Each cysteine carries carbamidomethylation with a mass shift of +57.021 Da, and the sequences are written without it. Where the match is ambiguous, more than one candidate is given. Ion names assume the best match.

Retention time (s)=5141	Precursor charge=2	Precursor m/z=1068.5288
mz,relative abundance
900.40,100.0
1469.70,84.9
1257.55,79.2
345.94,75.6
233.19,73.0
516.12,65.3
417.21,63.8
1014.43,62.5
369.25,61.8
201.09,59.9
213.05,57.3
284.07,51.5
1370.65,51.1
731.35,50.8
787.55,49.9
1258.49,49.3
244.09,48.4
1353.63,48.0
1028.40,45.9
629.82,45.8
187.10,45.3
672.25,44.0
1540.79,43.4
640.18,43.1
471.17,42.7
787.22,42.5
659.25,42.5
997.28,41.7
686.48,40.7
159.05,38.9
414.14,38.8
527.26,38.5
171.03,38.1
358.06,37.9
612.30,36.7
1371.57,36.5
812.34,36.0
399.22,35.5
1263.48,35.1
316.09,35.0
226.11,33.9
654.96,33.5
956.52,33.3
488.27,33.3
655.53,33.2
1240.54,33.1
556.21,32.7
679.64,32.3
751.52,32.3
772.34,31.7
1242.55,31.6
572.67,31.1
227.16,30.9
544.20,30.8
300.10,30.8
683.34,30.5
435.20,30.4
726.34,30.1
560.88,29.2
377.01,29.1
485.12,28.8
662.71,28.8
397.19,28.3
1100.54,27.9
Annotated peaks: y_2 +VD (233.19), b_2 +KD (244.09), b_5 +PEG (527.26), b_6 +L (640.18), b_7 +F (787.22), b_8 +L (900.40), b_9 +Q (1028.40), b_11 +DN (1257.55), b_12 +I (1370.65), b_13 +V (1469.70), b_14 +A (1540.79), b_2-18 (226.11), a_6 (612.30), b_11 13C (1258.49), b_12 13C (1371.57)
Peptide candidates:
#1 KDPEGLFLQDNIVAEFSVD, secure
Modifications: none
Theoretical neutral mass: 2135.0423 Da
Error: +0.4 ppm
Bond coverage: 11 of 18
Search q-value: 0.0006
Termini: one end was not made by the enzyme
Residues the ladder does not order: K1-D2, P3-G5, D10-N11, E15-S17, V18-D19

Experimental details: Proteins were digested with trypsin. Fragmentation was done with HCD. MS2 resolution: low (0.5 m/z tolerance).